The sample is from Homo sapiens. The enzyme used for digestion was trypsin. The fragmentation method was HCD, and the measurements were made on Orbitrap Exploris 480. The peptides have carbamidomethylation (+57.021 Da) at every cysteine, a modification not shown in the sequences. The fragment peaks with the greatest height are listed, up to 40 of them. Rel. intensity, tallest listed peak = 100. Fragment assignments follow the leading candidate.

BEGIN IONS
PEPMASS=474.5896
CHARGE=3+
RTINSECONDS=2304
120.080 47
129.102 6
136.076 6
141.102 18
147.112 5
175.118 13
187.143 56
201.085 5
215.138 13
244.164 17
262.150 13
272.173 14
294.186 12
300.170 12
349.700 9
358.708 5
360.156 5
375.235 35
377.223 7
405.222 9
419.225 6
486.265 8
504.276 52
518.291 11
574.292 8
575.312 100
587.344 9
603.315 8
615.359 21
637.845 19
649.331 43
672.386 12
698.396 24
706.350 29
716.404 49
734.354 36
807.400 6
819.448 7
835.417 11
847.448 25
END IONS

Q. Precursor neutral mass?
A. Using (m/z − 1.00728) × 3, the mass is 1420.747 Da.

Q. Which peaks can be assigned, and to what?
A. y1 +R = 175.118, y2 +S = 262.150, y3 +L = 375.235, y4 +E = 504.276, y5 +A = 575.312, y6 +M = 706.350, y7 +T = 807.400, y11^2+ = 637.845, b3 +FTR = 405.222, b5 +PL = 615.359, b6 +T = 716.404, b6^2+ = 358.708, b7 +M = 847.448, y4-18 = 486.265, b6-18 = 698.396, b6-18^2+ = 349.700, a7 = 819.448, LT-28 internal = 187.143, AE internal = 201.085, LT internal = 215.138, immonium F = 120.080

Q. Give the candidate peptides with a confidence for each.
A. FTRPLTMAELSR (confident, 99%)

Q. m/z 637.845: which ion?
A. The peak at m/z 637.845 is y11^2+: the last 11 residues (TRPLTMAELSR), charge 2+.

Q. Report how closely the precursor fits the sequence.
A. That is an error of -1.9 ppm, since the calculated m/z is 474.5905.

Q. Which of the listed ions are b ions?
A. b3, b5, b6 and b7.